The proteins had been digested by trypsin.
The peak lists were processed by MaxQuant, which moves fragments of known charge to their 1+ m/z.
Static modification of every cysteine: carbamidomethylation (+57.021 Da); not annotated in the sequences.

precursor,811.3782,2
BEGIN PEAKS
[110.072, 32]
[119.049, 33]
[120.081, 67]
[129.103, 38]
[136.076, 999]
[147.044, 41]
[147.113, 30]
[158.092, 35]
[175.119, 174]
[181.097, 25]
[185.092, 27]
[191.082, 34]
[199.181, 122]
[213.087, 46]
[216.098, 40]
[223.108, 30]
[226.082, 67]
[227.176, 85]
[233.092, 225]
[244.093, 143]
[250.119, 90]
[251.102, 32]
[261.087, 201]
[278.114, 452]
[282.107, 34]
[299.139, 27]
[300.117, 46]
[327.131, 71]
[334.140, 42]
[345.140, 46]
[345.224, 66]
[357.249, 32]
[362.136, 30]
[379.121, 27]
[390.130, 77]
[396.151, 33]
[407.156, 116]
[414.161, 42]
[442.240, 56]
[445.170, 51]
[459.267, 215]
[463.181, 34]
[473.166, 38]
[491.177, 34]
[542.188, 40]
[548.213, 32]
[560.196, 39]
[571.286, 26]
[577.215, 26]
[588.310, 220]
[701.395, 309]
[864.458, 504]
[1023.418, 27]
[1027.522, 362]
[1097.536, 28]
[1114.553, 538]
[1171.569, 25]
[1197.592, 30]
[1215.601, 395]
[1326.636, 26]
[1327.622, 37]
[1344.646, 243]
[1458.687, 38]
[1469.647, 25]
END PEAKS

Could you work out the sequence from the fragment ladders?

Precursor m/z = 811.3782, charge = 2+, neutral mass = 1620.742 Da.

Beginning at water plus a proton (19.018), read the y ions from the C-terminus:
y1 175.119: +156.101 = R
y3 345.224: +170.105 = a gap, perhaps A + V, or G + L/I
y4 459.267: +114.043 = N
y5 588.310: +129.043 = E
y6 701.395: +113.085 = L/I
y7 864.458: +163.063 = Y
y8 1027.522: +163.064 = Y
y9 1114.553: +87.031 = S
y10 1215.601: +101.048 = T
y11 1344.646: +129.045 = E
y12 1458.687: +114.041 = N
MH+ minus the last y ion: 163.06 = Y

We read the b series from the N-terminus, starting from a proton (1.007):
b2 278.114: +277.107 = a gap, perhaps N + Y
b3 407.156: +129.042 = E

What the steps support is YNETSYYLEN[gap 170.105]R; they leave the rest open. Any L could be I.

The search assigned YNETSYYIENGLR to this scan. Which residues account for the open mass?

GL accounts for the 170.105 gap (calc. 170.106).
Whole peptide: calculated 1620.742 Da, measured 1620.742.

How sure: firm, 99%
Ion assignments: 136.076 = imm. Y | 158.092 = y1-NH3 | 175.119 = y1 | 216.098 = int NE-CO | 223.108 = int SY-CO | 226.082 = int NE-H2O | 233.092 = int SY-H2O | 244.093 = int NE | 250.119 = a2 | 251.102 = int SY | 261.087 = b2-NH3 | 278.114 = b2 | 299.139 = int YY-CO | 327.131 = int YY | 345.140 = int NET | 345.224 = y3 | 390.130 = b3-NH3 | 407.156 = b3 | 442.240 = y4-NH3 | 459.267 = y4 | 491.177 = b4-NH3 | 571.286 = y5-NH3 | 588.310 = y5 | 701.395 = y6 | 864.458 = y7 | 1027.522 = y8 | 1097.536 = y9-NH3 | 1114.553 = y9 | 1197.592 = y10-H2O | 1215.601 = y10 | 1326.636 = y11-H2O | 1327.622 = y11-NH3 | 1344.646 = y11 | 1458.687 = y12